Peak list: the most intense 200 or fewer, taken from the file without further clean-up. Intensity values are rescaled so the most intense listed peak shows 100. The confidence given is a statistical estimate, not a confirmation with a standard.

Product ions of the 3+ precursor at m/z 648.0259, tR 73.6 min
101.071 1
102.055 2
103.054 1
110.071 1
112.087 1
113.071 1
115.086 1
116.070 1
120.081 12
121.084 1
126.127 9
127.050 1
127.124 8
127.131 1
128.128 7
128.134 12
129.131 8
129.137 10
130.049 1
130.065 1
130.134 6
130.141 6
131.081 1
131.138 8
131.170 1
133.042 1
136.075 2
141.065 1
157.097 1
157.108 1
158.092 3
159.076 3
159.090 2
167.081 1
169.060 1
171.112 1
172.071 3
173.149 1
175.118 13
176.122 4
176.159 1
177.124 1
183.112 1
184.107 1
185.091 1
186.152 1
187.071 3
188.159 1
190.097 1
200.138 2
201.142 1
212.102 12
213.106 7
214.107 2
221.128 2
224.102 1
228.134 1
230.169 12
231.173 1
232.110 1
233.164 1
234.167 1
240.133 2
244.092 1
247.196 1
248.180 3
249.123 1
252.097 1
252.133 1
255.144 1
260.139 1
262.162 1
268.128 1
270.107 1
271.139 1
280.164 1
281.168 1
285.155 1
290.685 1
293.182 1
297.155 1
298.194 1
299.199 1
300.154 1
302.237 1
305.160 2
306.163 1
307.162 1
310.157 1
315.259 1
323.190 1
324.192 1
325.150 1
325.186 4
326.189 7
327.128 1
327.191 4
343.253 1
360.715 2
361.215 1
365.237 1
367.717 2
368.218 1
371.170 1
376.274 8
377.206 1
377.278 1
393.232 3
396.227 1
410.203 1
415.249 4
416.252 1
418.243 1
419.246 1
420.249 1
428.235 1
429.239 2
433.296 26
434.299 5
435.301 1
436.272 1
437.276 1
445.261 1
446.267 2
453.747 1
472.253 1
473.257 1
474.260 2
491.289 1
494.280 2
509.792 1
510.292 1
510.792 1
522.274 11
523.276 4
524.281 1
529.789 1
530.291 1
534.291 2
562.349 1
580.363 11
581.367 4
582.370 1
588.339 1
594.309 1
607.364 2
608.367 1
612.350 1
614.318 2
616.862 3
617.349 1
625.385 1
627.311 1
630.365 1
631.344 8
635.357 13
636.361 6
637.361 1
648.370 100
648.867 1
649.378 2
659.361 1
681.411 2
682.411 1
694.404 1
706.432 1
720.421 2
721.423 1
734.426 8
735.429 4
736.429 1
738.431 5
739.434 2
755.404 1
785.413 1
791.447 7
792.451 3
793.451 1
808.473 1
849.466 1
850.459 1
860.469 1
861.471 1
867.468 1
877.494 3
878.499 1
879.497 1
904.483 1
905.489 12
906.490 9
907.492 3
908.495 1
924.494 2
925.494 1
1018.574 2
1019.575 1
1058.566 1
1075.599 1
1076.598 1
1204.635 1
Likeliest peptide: [+229.1629]-YEIVGNLGEGTFGK[+229.1629]
Posterior probability: 99%
Next best: none close
Calculated mass: 1941.0613 Da | Precursor mass error: -2.8 ppm | Explained intensity: 55% | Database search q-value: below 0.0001 | Protein match: Dual specificity protein kinase CLK3 (Clk3, O35492) | Position in protein: 156-169 | Organism: Mus musculus | Stretches of unproven order: none
Peak labels:
ion	m/z
imm(E)	102.055
imm(F)	120.081
imm(F) 13C	121.084
reporter	126.127
reporter	127.124
reporter	127.131
reporter	128.128
reporter	128.134
reporter	129.131
reporter	129.137
reporter	130.134
reporter	130.141
internal-GT-CO	131.081
reporter	131.138
imm(Y)	136.075
internal-GT-H2O	141.065
internal-VG	157.097
internal-GT	159.076
internal-GE-H2O	169.060
internal-LG	171.112
internal-GN	172.071
internal-GE	187.071
internal-NL-CO	200.138
internal-NL-CO 13C	201.142
internal-TF-CO	221.128
internal-NL	228.134
tag ion	230.169
tag ion 13C	231.173
internal-GEG	244.092
internal-TF	249.123
internal-VGN	271.139
internal-GNL	285.155
y3++	290.685
internal-LGE	300.154
y5-H2O++	360.715
y5-H2O++ 13C	361.215
a1+	365.237
y1+	376.274
y1+ 13C	377.278
b1+	393.232
y2+	433.296
y2+ 13C	434.299
y2+ 13C2	435.301
y7-H2O++	453.747
a2+	494.280
y8-H2O++	510.292
y8-H2O++ 13C	510.792
b2+	522.274
b2+ 13C	523.276
b2+ 13C2	524.281
y3-H2O+	562.349
y3+	580.363
y3+ 13C	581.367
y3+ 13C2	582.370
a3+	607.364
a3+ 13C	608.367
b3-H2O+	617.349
b3+	635.357
b3+ 13C	636.361
b3+ 13C2	637.361
y4+	681.411
y4+ 13C	682.411
a4+	706.432
y5-H2O+	720.421
y5-H2O+ 13C	721.423
b4+	734.426
b4+ 13C	735.429
b4+ 13C2	736.429
y5+	738.431
y5+ 13C	739.434
b5+	791.447
b5+ 13C	792.451
b5+ 13C2	793.451
y6-H2O+	849.466
y6+	867.468
a6+	877.494
a6+ 13C	878.499
a6+ 13C2	879.497
b6+	905.489
b6+ 13C	906.490
b6+ 13C2	907.492
b6+ 13C3	908.495
y7+	924.494
y7+ 13C	925.494
b7+	1018.574
b7+ 13C	1019.575
b8-NH3+	1058.566
b8+	1075.599
b8+ 13C	1076.598
b9+	1204.635

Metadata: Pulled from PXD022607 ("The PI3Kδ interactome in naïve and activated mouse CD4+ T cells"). The sample material stems from Mus musculus. Sample conditions: material: CD4+ T cell blasts; extract: streptavidin affinity purification; mixed: p110δ-AviTag vs control pull-down, unstimulated vs TCR-stimulated. The proteins were cleaved with trypsin. Precursors were fragmented using HCD; instrument: Q Exactive Plus.